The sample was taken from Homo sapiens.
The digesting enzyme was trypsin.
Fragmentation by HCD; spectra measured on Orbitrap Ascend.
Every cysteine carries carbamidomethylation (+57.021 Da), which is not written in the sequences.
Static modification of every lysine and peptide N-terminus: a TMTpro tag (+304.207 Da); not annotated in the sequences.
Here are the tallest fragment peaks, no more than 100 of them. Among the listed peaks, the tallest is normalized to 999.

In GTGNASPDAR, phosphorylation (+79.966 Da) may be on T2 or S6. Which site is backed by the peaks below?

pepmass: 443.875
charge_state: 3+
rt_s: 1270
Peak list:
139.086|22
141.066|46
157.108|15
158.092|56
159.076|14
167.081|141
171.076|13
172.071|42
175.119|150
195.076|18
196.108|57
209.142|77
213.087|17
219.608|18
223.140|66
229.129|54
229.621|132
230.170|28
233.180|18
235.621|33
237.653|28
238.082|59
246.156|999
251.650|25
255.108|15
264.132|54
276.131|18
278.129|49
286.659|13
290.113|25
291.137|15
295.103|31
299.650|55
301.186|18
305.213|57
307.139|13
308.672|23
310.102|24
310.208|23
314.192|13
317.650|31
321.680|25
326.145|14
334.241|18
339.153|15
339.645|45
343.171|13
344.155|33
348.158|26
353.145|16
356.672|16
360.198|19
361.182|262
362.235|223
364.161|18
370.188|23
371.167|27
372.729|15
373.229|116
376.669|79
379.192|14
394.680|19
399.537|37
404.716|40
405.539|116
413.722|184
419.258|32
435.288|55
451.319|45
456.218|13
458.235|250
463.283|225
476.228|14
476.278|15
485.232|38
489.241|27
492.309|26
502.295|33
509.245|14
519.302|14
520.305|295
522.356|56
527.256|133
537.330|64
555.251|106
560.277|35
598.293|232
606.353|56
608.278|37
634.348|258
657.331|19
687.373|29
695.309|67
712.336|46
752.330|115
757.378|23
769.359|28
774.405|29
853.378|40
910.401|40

Ion(s) b2 at 463.283, b3 at 520.305 and b4 at 634.348: match for S6, no match for T2. The site of modification is S6; the peptide is GTGNAS[+79.9663]PDAR.

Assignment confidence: 0.99
Ion assignments: 246.156 is y2, 520.305 is b3, 361.182 is y3, 634.348 is b4, 458.235 is y4, 598.293 is y6-H3PO4, 463.283 is b2, 362.235 is b1, 175.119 is y1, 527.256 is y5-H3PO4, 229.621 is y4²⁺, 305.213 is cleaved tag, 606.353 is a4, 158.092 is y1-NH3, 435.288 is a2, 299.650 is y6-H3PO4²⁺, 264.132 is y5-H3PO4²⁺, 229.129 is y2-NH3, 141.066 is internal TG-H2O, 712.336 is y7-H3PO4, 172.071 is internal GN, 344.155 is y3-NH3, 502.295 is b3-H2O, 774.405 is b6-H3PO4, 687.373 is b5-H2O, 769.359 is y8-H3PO4, 492.309 is a3, 334.241 is a1, 213.087 is internal PD, 356.672 is y7-H3PO4²⁺, 157.108 is y1-H2O, 159.076 is internal TG, 343.171 is y3-H2O